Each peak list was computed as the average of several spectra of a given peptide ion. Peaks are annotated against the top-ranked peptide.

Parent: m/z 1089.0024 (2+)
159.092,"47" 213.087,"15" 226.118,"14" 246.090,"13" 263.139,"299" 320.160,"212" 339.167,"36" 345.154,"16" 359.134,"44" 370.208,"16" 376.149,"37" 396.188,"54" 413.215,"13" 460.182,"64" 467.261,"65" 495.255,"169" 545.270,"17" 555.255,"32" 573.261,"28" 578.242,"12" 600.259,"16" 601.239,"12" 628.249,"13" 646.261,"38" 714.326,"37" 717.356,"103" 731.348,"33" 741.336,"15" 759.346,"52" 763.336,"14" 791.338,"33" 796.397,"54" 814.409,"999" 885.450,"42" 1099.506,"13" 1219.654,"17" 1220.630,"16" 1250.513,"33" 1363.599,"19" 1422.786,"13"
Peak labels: 263.139: y2; 320.160: y3; 717.356: y8; 814.409: y9; 885.450: y10; 345.154: b3; 646.261: b5; 759.346: b6; 1363.599: b12; 545.270: y6-H2O; 796.397: y9-H2O; 628.249: b5-H2O; 741.336: b6-H2O; 731.348: a6; 213.087: internal-PD; 339.167: internal-PPGS; 359.134: internal-GWD; 376.149: internal-PDY; 396.188: internal-PPGSG; 460.182: internal-TGWD; 495.255: internal-PPGSGV; 159.092: imm W
Best candidate: WTGWDIPDYSAAPPGSGVGPF
Reliability: probable
Modified residues: none
Molecular formula: C103H137N23O30
Calculated monoisotopic mass: 2175.9902 Da
Cleavages seen: 8 of 20
From protein: Formate dehydrogenase-O major subunit (fdoG, P32176)
Stretches of unproven order: W1-G3, W4-D5, P7-A11, P14-V18, P20-F21

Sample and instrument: Source organism: Escherichia coli. Method used for fragmentation: HCD.